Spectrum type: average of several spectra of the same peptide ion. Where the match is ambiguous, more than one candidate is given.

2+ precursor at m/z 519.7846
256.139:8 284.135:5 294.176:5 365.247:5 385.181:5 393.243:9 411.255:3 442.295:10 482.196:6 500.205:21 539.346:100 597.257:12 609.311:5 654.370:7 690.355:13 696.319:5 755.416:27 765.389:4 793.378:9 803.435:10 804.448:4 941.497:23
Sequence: PWTDPPVVK (very high)
Modified residues: none
Formula: C50H75N11O13
Calculated mass: 1037.5546 Da
Explained intensity: 85%
Backbone bonds with an ion: 6 of 8
Order taken from the database: P6-V7, V8-K9
Fragment matches:
256.139  a2
284.135  b2
294.176  int. PPV
385.181  b3
393.243  int. PPVV
442.295  y4
482.196  b4-H2O
500.205  b4
539.346  y5
597.257  b5
654.370  y6
755.416  y7
765.389  a7
793.378  b7
941.497  y8

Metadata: The sample derives from Zea mays. Peptide fragmentation: CID.